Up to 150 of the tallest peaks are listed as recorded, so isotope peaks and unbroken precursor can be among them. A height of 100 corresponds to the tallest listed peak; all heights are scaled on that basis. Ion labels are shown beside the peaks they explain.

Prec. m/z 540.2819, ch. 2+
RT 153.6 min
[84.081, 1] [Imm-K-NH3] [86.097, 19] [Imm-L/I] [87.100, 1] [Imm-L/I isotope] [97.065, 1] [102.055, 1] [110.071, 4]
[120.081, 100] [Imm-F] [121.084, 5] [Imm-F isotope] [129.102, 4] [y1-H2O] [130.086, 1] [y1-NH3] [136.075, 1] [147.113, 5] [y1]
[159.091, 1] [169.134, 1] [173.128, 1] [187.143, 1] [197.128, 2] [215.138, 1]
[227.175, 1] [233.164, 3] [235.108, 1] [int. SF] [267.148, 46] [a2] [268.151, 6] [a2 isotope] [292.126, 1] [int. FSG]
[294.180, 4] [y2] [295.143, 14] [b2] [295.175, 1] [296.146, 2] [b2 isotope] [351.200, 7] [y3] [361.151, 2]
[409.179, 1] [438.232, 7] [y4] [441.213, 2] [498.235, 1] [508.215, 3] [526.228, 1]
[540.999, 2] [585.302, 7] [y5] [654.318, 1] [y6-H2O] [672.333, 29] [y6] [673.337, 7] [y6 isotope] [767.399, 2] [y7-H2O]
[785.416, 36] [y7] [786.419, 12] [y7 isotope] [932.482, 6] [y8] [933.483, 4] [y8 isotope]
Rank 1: FFISFSGFK - 99%
Calculated mass: 1078.5488 Da | Matched intensity: 91% | Bond coverage: 8 of 8 | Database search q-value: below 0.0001 | Protein's organism: Saccharomyces cerevisiae | Neutral mass: 1078.549 Da | Order not shown by the fragments: none

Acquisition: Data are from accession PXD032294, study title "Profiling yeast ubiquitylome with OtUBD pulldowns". Species of origin: Saccharomyces cerevisiae. The sample: material: whole cell lysate, affinity pulldown eluate; medium: YPD; time: mid-exponential phase. Peptides were produced with trypsin as the protease. For these measurements the instrument was Q Exactive.